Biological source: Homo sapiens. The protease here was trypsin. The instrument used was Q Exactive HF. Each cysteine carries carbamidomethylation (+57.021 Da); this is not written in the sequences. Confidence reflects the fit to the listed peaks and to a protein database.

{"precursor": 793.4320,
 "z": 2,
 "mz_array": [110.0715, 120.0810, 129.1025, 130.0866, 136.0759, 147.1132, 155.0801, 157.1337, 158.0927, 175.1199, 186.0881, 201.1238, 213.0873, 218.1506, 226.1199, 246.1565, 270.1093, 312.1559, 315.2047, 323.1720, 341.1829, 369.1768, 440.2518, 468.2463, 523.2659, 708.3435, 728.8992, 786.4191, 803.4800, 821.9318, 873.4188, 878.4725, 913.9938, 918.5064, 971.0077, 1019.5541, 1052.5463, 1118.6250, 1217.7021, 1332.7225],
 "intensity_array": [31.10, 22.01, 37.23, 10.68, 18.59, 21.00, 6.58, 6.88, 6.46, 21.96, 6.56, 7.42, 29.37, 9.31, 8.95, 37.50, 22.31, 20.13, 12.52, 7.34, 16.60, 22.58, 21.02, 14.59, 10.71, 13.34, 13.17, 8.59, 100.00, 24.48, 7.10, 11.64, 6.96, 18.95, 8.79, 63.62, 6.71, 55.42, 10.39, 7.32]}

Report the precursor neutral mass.
First m/z − 1.00728, then × 2: 1584.849 Da.

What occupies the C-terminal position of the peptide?
Residue: arginine (R).

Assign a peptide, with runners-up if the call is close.
VGPDVVTDPAFLVTR
ID confidence: very strong

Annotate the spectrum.
- 175.1199: y1
- 803.4800: y7
- 918.5064: y8
- 1019.5541: y9
- 1118.6250: y10
- 1217.7021: y11
- 1332.7225: y12
- 369.1768: b4
- 468.2463: b5
- 158.0927: y1-NH3
- 129.1025: a2
- 341.1829: a4
- 440.2518: a5
- 201.1238: internal VT
- 213.0873: internal PD
- 270.1093: internal GPD
- 312.1559: internal PDV
- 120.0810: imm(F)

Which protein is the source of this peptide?
U3 small nucleolar ribonucleoprotein protein IMP3 (IMP3, Q9NV31), residues 138 to 152.

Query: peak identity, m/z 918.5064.
The peak at m/z 918.5064 comes from y8, that is, the last 8 residues (DPAFLVTR), charge 1+.

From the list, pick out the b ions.
b4 and b5.